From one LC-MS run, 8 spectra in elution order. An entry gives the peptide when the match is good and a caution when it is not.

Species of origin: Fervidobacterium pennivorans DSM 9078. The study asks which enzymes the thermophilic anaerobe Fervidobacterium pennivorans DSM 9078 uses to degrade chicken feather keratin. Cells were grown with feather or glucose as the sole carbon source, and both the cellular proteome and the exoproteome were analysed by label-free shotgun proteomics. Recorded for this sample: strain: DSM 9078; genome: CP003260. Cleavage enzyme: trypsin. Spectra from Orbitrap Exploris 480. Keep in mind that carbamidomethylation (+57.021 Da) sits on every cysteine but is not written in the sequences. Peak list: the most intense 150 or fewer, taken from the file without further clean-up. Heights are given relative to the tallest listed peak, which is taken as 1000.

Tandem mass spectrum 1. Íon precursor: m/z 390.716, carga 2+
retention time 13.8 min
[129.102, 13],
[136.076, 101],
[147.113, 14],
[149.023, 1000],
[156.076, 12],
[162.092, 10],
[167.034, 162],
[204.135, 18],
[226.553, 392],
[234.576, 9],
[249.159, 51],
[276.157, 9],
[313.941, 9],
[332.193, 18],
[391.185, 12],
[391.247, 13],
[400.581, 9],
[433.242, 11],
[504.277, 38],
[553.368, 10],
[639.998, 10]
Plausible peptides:
1. YIATQGK 90%
Modifications: none
Chemical formula: C35H57N9O11
Taxon: Fervidobacterium pennivorans
Order not fixed by the main ion series: Y1-I2
Peak labels: 147.113 -> y1, 204.135 -> y2, 332.193 -> y3, 433.242 -> y4, 504.277 -> y5, 129.102 -> y1-H2O, 249.159 -> a2, 136.076 -> immonium Y

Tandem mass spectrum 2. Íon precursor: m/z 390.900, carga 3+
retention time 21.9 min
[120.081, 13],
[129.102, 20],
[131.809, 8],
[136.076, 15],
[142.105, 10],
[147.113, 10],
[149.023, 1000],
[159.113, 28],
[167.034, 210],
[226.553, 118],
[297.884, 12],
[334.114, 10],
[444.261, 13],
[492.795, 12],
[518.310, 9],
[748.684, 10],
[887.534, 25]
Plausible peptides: none found

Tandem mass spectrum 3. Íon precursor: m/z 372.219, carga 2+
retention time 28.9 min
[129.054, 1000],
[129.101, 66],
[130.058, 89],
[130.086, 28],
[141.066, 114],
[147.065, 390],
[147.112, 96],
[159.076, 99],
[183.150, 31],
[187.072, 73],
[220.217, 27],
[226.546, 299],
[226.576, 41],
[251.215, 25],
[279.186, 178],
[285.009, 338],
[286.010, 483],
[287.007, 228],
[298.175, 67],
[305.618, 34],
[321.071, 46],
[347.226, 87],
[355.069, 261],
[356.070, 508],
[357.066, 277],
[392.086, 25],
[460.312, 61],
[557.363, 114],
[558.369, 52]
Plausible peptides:
1. ADPISIK 90%
Modifications: none
Chemical formula: C33H58N8O11
Taxon: Fervidobacterium pennivorans
Order not fixed by the main ion series: A1-D2, S5-I6
Peak labels: 147.112 -> y1, 347.226 -> y3, 460.312 -> y4, 557.363 -> y5, 279.186 -> y5++, 187.072 -> b2, 129.101 -> y1-H2O, 130.086 -> y1-NH3, 159.076 -> a2, 558.369 -> y5 13C

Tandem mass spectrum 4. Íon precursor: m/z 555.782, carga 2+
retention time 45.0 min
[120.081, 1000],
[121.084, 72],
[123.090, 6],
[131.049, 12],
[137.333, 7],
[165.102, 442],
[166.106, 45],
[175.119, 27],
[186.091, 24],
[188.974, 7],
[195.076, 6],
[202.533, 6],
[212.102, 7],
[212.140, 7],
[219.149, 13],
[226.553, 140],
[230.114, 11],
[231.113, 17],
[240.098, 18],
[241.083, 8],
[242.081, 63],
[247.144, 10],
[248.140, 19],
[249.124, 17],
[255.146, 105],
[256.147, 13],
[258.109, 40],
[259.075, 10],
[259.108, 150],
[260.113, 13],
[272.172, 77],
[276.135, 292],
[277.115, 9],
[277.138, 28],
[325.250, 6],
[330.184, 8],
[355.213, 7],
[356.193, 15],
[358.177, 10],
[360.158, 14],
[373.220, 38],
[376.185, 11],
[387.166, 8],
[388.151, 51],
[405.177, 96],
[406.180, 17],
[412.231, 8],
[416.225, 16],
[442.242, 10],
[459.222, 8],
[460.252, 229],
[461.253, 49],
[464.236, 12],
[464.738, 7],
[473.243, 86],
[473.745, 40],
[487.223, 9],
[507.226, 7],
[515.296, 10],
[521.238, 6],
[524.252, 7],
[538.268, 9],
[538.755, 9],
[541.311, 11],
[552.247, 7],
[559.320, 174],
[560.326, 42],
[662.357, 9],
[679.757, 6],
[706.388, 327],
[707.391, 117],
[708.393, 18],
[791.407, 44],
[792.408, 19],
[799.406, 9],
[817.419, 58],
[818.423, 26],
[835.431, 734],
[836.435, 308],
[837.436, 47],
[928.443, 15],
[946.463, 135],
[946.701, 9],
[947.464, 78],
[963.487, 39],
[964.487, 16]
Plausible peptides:
1. FQEFVSTPR 99%
Modifications: none
Chemical formula: C51H75N13O15
Taxon: Fervidobacterium pennivorans
Order not fixed by the main ion series: none
Peak labels: 175.119 -> y1, 272.172 -> y2, 373.220 -> y3, 460.252 -> y4, 559.320 -> y5, 706.388 -> y6, 835.431 -> y7, 963.487 -> y8, 276.135 -> b2, 405.177 -> b3, 552.247 -> b4, 255.146 -> y2-NH3, 355.213 -> y3-H2O, 356.193 -> y3-NH3, 442.242 -> y4-H2O, 541.311 -> y5-H2O, 817.419 -> y7-H2O, 946.463 -> y8-NH3, 473.243 -> y8-H2O++, 259.108 -> b2-NH3, 387.166 -> b3-H2O, 388.151 -> b3-NH3, 248.140 -> a2, 524.252 -> a4, 219.149 -> internal-FV-CO, 230.114 -> internal-QE-CO, 240.098 -> internal-QE-H2O, 247.144 -> internal-FV, 258.109 -> internal-QE, 358.177 -> internal-EFV-H2O, 376.185 -> internal-EFV, 120.081 -> immonium F, 121.084 -> immonium F 13C, 256.147 -> y2-NH3 13C, 260.113 -> b2-NH3 13C, 277.138 -> b2 13C, 406.180 -> b3 13C, 461.253 -> y4 13C, 473.745 -> y8-H2O++ 13C, 560.326 -> y5 13C, 707.391 -> y6 13C, 708.393 -> y6 13C2, 818.423 -> y7-H2O 13C, 836.435 -> y7 13C, 837.436 -> y7 13C2, 947.464 -> y8-NH3 13C, 964.487 -> y8 13C

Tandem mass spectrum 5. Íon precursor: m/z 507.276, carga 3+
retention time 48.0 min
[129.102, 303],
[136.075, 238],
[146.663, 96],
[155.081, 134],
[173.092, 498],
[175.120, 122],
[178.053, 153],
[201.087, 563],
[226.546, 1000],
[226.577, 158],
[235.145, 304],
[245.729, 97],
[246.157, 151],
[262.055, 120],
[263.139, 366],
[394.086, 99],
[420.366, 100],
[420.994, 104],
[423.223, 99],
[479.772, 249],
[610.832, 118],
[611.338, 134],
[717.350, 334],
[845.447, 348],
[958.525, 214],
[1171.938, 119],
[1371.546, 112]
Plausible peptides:
1. AEVYVLKNDLEAR 99%
Modifications: none
Chemical formula: C67H110N18O22
Taxon: Fervidobacterium pennivorans
Order not fixed by the main ion series: A1-E2, Y4-V5, N8-E11
Peak labels: 175.120 -> y1, 246.157 -> y2, 717.350 -> y6, 845.447 -> y7, 423.223 -> y7++, 958.525 -> y8, 479.772 -> y8++, 610.832 -> y10++, 201.087 -> b2, 173.092 -> a2, 235.145 -> internal-VY-CO, 263.139 -> internal-VY, 136.075 -> immonium Y, 611.338 -> y10++ 13C

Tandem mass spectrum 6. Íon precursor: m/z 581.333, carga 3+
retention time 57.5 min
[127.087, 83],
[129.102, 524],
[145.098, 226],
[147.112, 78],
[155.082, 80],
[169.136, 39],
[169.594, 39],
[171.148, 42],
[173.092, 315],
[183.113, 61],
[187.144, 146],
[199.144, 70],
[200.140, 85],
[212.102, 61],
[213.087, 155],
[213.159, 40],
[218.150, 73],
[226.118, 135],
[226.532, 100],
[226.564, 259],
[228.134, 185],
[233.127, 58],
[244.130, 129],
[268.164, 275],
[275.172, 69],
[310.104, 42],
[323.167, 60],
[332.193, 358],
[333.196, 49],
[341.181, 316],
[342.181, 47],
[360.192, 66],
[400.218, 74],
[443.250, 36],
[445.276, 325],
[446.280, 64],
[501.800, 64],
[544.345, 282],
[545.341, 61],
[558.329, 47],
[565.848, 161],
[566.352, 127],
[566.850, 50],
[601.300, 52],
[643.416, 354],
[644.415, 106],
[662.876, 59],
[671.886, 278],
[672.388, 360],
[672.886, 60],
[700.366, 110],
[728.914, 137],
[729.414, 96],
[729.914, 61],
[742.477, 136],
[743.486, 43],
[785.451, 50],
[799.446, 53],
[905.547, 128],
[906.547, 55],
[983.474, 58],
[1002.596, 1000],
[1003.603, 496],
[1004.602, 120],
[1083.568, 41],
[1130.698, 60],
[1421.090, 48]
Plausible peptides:
1. ATLNPDKPYVVVLGGAK 99%
Modifications: none
Chemical formula: C80H132N20O23
Taxon: Fervidobacterium pennivorans
Order not fixed by the main ion series: A1-T2, P5-D6
Peak labels: 147.112 -> y1, 218.150 -> y2, 275.172 -> y3, 332.193 -> y4, 445.276 -> y5, 544.345 -> y6, 643.416 -> y7, 742.477 -> y8, 905.547 -> y9, 1002.596 -> y10, 501.800 -> y10++, 1130.698 -> y11, 565.848 -> y11++, 671.886 -> y13++, 728.914 -> y14++, 785.451 -> y15++, 173.092 -> b2, 400.218 -> b4, 129.102 -> y1-H2O, 200.140 -> y2-H2O, 662.876 -> y13-H2O++, 155.082 -> b2-H2O, 268.164 -> b3-H2O, 983.474 -> b9-NH3, 145.098 -> a2, 171.148 -> internal-VV-CO, 199.144 -> internal-VV, 212.102 -> internal-NP, 213.087 -> internal-PD, 213.159 -> internal-VL, 228.134 -> internal-LN, 244.130 -> internal-DK, 341.181 -> internal-PDK, 360.192 -> internal-PYV, 558.329 -> internal-PYVVV, 601.300 -> internal-PDKPY, 700.366 -> internal-PDKPYV, 333.196 -> y4 13C, 342.181 -> internal-PDK 13C, 446.280 -> y5 13C, 566.352 -> y11++ 13C, 566.850 -> y11++ 13C2, 644.415 -> y7 13C, 672.388 -> y13++ 13C, 672.886 -> y13++ 13C2, 729.414 -> y14++ 13C, 729.914 -> y14++ 13C2, 743.486 -> y8 13C, 906.547 -> y9 13C, 1003.603 -> y10 13C, 1004.602 -> y10 13C2

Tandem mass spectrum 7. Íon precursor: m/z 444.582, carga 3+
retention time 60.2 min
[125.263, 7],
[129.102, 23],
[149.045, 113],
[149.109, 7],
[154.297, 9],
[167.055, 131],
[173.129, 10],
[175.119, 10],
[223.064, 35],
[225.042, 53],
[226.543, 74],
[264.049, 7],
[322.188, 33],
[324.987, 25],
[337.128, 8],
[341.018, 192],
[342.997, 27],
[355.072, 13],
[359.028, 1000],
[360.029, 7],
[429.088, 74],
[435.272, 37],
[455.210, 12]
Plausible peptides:
1. SKPEIDNLIFR 90%
Modifications: none
Chemical formula: C60H98N16O18
Taxon: Fervidobacterium pennivorans
Order not fixed by the main ion series: S1-L8
Peak labels: 175.119 -> y1, 322.188 -> y2, 435.272 -> y3

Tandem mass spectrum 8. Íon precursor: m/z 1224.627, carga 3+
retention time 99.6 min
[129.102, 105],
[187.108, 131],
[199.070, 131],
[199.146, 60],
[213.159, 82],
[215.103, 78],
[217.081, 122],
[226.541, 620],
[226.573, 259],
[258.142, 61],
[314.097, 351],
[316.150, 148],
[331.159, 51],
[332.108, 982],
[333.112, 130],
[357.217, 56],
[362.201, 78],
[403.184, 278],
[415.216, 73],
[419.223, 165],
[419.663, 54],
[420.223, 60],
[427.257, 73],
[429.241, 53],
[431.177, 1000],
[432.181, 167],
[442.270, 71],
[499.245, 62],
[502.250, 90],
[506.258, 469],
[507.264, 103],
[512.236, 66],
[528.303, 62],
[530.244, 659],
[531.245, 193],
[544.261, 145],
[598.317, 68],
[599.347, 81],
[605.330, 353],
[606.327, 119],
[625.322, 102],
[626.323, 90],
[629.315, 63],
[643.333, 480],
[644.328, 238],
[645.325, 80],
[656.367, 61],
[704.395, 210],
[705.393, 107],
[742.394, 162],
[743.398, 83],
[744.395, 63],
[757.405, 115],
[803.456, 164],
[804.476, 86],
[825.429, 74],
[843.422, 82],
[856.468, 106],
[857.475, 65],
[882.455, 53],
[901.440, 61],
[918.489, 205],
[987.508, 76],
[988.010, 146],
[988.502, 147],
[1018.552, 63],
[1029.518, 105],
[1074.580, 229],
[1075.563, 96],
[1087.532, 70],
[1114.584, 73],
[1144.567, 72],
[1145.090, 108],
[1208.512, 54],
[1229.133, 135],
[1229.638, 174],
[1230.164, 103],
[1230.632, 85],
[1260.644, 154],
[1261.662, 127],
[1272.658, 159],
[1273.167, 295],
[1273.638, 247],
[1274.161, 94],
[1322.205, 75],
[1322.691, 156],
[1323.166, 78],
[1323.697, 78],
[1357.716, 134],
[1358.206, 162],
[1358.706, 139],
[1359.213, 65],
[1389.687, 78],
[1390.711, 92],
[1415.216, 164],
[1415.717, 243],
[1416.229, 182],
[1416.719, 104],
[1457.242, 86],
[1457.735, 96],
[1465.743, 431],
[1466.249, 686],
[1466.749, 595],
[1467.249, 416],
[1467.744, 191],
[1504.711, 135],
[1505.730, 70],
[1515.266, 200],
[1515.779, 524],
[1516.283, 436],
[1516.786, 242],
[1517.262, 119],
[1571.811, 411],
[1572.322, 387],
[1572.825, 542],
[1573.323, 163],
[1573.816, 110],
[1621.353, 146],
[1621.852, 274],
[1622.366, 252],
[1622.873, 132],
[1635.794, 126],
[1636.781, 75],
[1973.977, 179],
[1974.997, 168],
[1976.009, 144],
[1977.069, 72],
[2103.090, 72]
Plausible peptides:
1. DTDVVLVTDAVSGLLAEPLKMDEWGVDVVVSGSQK 99%
Modifications: none
Chemical formula: C161H263N39O56S
Taxon: Fervidobacterium pennivorans
Order not fixed by the main ion series: D1-T2, G13-L15, A16-E17, P18-K20, G25-V26, S33-K35
Peak labels: 362.201 -> y3, 419.223 -> y4, 506.258 -> y5, 605.330 -> y6, 704.395 -> y7, 803.456 -> y8, 918.489 -> y9, 1074.580 -> y11, 1260.644 -> y12, 1389.687 -> y13, 1504.711 -> y14, 1635.794 -> y15, 1973.977 -> y18, 987.508 -> y18++, 1087.532 -> y20++, 1229.133 -> y23++, 1272.658 -> y24++, 1322.205 -> y25++, 1357.716 -> y26++, 1415.216 -> y27++, 1465.743 -> y28++, 1515.266 -> y29++, 1571.811 -> y30++, 1621.353 -> y31++, 217.081 -> b2, 332.108 -> b3, 431.177 -> b4, 530.244 -> b5, 643.333 -> b6, 742.394 -> b7, 1029.518 -> b10, 129.102 -> y1-H2O, 258.142 -> y2-NH3, 1457.242 -> y28-NH3++, 199.070 -> b2-H2O, 314.097 -> b3-H2O, 512.236 -> b5-H2O, 625.322 -> b6-H2O, 825.429 -> b8-H2O, 1075.563 -> b21-H2O++, 403.184 -> a4, 502.250 -> a5, 187.108 -> internal-VS, 213.159 -> internal-VL, 215.103 -> internal-DV, 316.150 -> internal-TDV, 331.159 -> internal-VSGS, 415.216 -> internal-TDVV, 427.257 -> internal-DVVL, 333.112 -> b3 13C, 420.223 -> y4 13C, 432.181 -> b4 13C, 507.264 -> y5 13C, 531.245 -> b5 13C, 705.393 -> y7 13C, 743.398 -> b7 13C, 744.395 -> b7 13C2, 988.010 -> y18++ 13C, 1229.638 -> y23++ 13C, 1273.167 -> y24++ 13C, 1415.717 -> y27++ 13C, 1416.229 -> y27++ 13C2, 1416.719 -> y27++ 13C3, 1457.735 -> y28-NH3++ 13C, 1466.249 -> y28++ 13C, 1466.749 -> y28++ 13C2, 1467.249 -> y28++ 13C3, 1515.779 -> y29++ 13C, 1516.283 -> y29++ 13C2, 1516.786 -> y29++ 13C3, 1572.322 -> y30++ 13C, 1572.825 -> y30++ 13C2, 1573.323 -> y30++ 13C3, 1621.852 -> y31++ 13C, 1622.366 -> y31++ 13C2, 1622.873 -> y31++ 13C3, 1974.997 -> y18 13C, 1976.009 -> y18 13C2